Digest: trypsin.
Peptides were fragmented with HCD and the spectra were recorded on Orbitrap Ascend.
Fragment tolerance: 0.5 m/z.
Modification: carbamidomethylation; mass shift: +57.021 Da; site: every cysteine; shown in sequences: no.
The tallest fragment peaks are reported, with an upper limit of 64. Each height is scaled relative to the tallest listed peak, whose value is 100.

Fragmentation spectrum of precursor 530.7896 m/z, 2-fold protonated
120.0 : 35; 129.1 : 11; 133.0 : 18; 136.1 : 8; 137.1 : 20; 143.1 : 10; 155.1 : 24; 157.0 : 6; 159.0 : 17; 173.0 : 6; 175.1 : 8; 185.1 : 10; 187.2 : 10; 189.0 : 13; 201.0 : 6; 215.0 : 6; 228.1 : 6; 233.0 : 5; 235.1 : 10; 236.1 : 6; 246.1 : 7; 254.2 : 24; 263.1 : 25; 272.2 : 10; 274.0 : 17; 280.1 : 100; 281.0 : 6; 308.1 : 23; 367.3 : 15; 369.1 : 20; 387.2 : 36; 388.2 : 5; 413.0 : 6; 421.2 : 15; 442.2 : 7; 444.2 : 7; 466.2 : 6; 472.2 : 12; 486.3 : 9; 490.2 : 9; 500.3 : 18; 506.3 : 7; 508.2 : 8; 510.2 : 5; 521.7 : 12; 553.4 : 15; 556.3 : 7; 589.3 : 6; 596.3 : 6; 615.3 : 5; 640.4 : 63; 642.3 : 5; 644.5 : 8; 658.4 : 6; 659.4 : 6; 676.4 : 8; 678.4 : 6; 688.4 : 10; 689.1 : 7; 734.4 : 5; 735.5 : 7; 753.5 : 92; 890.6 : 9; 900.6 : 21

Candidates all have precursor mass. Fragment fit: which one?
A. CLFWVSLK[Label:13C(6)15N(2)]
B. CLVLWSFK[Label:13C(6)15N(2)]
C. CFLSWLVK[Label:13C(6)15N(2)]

C, i.e. CFLSWLVK[Label:13C(6)15N(2)].

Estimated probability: 99%
Labelled peaks:
- 120.0: F immonium
- 133.0: a1
- 137.1: y1-H2O
- 155.1: y1
- 159.0: W immonium
- 254.2: y2
- 280.1: a2
- 308.1: b2
- 367.3: y3
- 421.2: b3
- 490.2: b4-H2O
- 508.2: b4
- 521.7: precursor-H2O²⁺
- 553.4: y4
- 640.4: y5
- 735.5: y6-H2O
- 753.5: y6
- 900.6: y7